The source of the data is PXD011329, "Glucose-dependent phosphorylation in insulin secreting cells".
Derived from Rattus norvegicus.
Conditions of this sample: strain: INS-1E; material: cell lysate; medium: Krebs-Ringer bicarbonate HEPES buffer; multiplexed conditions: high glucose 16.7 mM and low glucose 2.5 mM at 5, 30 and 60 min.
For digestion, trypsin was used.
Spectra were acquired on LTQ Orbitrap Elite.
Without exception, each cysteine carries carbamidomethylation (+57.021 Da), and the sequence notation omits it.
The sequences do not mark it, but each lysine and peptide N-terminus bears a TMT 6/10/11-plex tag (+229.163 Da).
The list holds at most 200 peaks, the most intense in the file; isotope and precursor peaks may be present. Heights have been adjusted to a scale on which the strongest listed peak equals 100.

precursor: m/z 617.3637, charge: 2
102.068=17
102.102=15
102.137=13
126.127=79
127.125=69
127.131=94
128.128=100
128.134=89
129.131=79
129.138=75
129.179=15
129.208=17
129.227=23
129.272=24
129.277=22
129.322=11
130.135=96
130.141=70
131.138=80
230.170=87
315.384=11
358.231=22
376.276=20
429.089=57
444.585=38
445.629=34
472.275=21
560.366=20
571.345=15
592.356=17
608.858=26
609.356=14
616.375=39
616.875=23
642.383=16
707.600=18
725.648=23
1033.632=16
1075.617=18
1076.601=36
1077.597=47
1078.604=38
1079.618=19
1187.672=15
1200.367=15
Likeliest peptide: QNVASEK
Match probability: 98%
Runners-up: -
Molecular formula: C47[13C]8H94N12[15N]2O17
Precursor error: -0.2 ppm
Matched intensity: 63%
Cleavages seen: 5 of 6
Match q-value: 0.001
Residues whose order the peaks leave open: S5-E6
Annotation: 376.276 = y1 +K; 592.356 = y3 +SE; 358.231 = b1 +Q; 472.275 = b2 +N; 571.345 = b3 +V; 642.383 = b4 +A; 608.858 = precursor-NH3^2; 230.170 = tag ion; 126.127 = reporter ion; 127.125 = reporter ion; 127.131 = reporter ion; 128.128 = reporter ion; 128.134 = reporter ion; 129.131 = reporter ion; 129.138 = reporter ion; 130.135 = reporter ion; 130.141 = reporter ion; 131.138 = reporter ion; 609.356 = precursor-NH3^2+i